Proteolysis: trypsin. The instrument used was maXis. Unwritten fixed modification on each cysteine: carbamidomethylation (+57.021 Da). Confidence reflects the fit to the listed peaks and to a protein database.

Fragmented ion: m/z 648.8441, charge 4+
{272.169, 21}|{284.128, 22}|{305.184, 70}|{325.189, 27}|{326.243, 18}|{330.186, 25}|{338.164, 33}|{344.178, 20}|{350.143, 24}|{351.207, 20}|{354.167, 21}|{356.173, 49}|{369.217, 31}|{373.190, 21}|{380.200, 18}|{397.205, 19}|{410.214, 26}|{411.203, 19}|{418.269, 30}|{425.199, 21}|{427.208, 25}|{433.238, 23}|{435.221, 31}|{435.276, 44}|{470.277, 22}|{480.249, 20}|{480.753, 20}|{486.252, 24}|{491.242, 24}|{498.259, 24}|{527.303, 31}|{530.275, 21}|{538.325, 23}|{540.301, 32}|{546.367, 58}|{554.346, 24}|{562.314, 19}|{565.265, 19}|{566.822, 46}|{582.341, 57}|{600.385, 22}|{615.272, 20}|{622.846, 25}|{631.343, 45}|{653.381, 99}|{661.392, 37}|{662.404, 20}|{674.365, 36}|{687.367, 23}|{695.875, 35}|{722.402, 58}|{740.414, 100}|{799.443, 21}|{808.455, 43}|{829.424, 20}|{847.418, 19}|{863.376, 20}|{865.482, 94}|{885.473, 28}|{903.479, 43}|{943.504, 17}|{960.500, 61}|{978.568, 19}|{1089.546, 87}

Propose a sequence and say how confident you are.
LLAHFASYGEIEEGPLGFDKLTGK [near certain]

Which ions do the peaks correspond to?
{"EGP internal": 284.128, "y3": 305.184, "GPLG internal": 325.189, "AHF internal": 356.173, "y4": 418.269, "AHFA internal": 427.208, "b4": 435.276, "b9^2+": 480.753, "y5": 546.367, "a5": 554.346, "y11^2+": 566.822, "b5": 582.341, "y12^2+": 631.343, "b6": 653.381, "y6": 661.392, "y13^2+": 695.875, "b7-18": 722.402, "b7": 740.414, "y7": 808.455, "y8": 865.482, "b8-18": 885.473, "b8": 903.479, "b9": 960.500, "y9": 978.568, "b10": 1089.546}

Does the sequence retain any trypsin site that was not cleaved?
1 (after K20).